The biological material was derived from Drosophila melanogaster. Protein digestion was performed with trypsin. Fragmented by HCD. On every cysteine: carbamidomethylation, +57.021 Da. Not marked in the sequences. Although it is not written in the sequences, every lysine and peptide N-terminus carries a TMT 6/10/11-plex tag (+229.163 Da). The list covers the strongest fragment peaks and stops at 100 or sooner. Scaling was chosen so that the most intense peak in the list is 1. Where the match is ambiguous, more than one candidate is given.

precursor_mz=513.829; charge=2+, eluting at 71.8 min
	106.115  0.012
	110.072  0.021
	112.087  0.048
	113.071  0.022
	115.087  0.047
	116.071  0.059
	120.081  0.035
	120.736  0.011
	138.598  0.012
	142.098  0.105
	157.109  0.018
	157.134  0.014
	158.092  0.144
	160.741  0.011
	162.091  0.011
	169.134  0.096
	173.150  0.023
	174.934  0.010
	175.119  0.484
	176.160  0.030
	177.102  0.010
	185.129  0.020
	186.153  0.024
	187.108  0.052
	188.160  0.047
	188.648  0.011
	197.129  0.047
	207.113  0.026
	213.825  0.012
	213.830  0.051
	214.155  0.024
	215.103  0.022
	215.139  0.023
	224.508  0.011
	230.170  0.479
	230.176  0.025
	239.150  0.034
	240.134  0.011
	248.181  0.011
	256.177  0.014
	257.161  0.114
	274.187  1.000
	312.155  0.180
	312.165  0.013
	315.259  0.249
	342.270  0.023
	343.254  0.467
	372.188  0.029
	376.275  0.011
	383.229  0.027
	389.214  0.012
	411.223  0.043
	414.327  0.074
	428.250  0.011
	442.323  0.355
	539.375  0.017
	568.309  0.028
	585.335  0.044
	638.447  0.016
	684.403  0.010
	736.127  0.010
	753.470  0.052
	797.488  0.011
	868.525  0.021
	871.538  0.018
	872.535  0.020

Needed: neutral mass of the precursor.
The value is 1025.643 Da, the product of (m/z − 1.00728) and 2.

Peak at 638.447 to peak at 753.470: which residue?
Gap of 115.023 observed, consistent with residue mass 115.027 for aspartate (D).

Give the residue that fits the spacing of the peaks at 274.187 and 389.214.
A residue mass of 115.027, that of aspartate (D), matches the observed gap of 115.027.

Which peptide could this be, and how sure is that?
LVPVDVR (firm)

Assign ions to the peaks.
175.119	y1 +R
274.187	y2 +V
389.214	y3 +D
585.335	y5 +PV
684.403	y6 +V
343.254	b1 +L
442.323	b2 +V
539.375	b3 +P
638.447	b4 +V
753.470	b5 +D
157.109	y1-H2O
158.092	y1-NH3
256.177	y2-H2O
257.161	y2-NH3
372.188	y3-NH3
568.309	y5-NH3
315.259	a1
414.327	a2
169.134	int(VP-CO)
187.108	int(VD-CO)
197.129	int(VP)
215.103	int(VD)
312.155	int(PVD)
411.223	int(VPVD)
112.087	Imm-R-NH3
230.170	cleaved tag

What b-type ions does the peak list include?
b1, b2, b3, b4 and b5.

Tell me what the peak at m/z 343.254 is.
That peak, m/z 343.254, is b1: the first residue (L), charge 1+.

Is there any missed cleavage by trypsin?
Zero missed sites.